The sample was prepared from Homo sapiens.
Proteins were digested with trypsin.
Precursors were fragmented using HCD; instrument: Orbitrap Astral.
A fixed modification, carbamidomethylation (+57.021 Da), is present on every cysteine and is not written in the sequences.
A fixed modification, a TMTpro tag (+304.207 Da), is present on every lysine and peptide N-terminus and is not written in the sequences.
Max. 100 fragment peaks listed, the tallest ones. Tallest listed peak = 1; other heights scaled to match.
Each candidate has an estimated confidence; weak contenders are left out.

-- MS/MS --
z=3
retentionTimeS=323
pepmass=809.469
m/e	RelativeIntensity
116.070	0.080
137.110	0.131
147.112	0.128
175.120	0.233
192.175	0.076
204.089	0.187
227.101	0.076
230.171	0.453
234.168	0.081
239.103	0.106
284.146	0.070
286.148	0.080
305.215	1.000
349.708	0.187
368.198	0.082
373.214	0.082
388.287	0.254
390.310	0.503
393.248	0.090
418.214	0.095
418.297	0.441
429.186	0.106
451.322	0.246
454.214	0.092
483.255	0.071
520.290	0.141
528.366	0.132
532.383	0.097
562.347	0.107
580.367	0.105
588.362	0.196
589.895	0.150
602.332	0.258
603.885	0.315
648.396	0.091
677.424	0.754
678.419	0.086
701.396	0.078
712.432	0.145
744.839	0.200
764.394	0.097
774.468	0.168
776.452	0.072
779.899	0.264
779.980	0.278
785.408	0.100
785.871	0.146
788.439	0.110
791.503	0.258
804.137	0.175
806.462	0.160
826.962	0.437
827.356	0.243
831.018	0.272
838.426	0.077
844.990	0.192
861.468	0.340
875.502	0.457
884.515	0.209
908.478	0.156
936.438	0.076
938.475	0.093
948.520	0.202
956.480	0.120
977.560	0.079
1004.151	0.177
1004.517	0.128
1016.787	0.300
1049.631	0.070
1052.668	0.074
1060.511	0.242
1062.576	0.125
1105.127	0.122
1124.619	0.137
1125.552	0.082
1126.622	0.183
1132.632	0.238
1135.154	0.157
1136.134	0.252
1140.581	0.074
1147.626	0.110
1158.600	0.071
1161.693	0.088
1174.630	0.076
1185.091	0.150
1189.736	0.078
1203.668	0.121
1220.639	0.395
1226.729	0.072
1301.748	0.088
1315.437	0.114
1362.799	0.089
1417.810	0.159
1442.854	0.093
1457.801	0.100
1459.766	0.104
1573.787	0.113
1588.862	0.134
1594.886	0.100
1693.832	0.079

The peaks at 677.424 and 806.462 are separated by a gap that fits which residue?
The gap equals 129.038 and corresponds to glutamate (E), which has a residue mass of 129.043.

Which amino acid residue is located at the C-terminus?
K, lysine.

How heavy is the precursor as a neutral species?
The neutral mass is 2425.385 Da, from (m/z − 1.00728) × 3.

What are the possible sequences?
ILNEKPTTDEPEK - confident, 99%

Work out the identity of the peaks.
305.215 -> tag ion | 390.310 -> a1 | 418.297 -> b1 | 451.322 -> y1 | 562.347 -> y2-H2O | 580.367 -> y2 | 603.885 -> b5++ | 677.424 -> y3 | 774.468 -> b4 | 788.439 -> y4-H2O | 806.462 -> y4 | 826.962 -> y9++ | 875.502 -> b10++ | 948.520 -> y11++ | 1004.517 -> y6-H2O | 1189.736 -> b5-NH3 | 1220.639 -> y8